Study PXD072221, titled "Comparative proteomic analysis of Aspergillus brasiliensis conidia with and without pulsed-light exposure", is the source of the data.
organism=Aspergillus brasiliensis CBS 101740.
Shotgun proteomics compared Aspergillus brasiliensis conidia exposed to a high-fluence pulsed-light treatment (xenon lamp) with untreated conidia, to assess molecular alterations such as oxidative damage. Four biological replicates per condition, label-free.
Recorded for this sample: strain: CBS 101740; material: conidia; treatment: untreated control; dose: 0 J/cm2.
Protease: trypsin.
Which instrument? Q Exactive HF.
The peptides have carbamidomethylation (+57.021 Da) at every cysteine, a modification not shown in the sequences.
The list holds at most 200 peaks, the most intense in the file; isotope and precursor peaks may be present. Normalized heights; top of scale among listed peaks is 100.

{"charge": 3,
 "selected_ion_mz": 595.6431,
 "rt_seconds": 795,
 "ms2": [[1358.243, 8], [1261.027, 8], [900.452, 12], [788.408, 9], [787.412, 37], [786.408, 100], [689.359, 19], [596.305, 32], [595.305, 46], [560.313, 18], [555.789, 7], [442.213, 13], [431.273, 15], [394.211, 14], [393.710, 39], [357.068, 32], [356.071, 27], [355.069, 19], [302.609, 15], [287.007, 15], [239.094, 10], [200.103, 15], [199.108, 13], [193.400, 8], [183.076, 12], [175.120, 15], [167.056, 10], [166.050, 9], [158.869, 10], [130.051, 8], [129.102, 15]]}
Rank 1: AQEKISENVPEEAKGR (high, 90%)
Molecular formula: C74H125N23O28; Theoretical neutral mass: 1783.9064 Da; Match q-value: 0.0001; Protein's organism: Aspergillus brasiliensis; Measured neutral mass: 1783.907 Da
Assigned peaks: 175.120 [y1+], 183.076 [b2-NH3+], 200.103 [b2+], 393.710 [b7++], 394.211 [b7++ isotope], 431.273 [y4+], 442.213 [b8-NH3++], 555.789 [y10-H2O++], 560.313 [y5+], 689.359 [y6+], 786.408 [b7+], 787.412 [b7+ isotope], 788.408 [b7+ 2nd isotope], 900.452 [b8+]